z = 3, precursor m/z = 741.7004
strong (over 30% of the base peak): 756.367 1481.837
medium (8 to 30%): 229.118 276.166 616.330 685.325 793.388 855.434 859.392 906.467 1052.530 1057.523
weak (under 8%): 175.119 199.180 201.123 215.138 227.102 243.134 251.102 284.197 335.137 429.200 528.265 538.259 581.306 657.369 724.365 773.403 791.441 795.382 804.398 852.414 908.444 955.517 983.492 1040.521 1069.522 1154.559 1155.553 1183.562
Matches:
* DPHSLVSGLYNGQVAFFDTR, 99%
Calculated mass: 2222.0756 Da
Precursor error: +1.7 ppm
Share of listed intensity explained: 42%
Bond coverage: 11 of 19
Neutral mass: 2222.079 Da
Stretches of unproven order: D1-G8, F17-D18
Peaks accounted for: {"y1": 175.119, "y2": 276.166, "YNG internal": 335.137, "y4": 538.259, "y5": 685.325, "y6": 756.367, "b8": 793.388, "y7": 855.434, "b9": 906.467, "b17-17^2": 908.444, "y8": 983.492, "y9": 1040.521, "b10": 1069.522, "y10": 1154.559, "y10 isotope": 1155.553, "b11": 1183.562}

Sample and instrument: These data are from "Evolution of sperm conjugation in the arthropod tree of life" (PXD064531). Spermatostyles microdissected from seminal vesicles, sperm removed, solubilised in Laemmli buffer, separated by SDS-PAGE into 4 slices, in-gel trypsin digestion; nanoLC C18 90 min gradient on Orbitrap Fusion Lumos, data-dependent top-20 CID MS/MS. Experimental condition: organism: Cuerna striata; material: spermatostyles (pooled from several males); extract: SDS-PAGE gel slice, in-gel tryptic digest; fraction: gel slice 4. Proteolysis was carried out with trypsin. MS used: Orbitrap Fusion Lumos.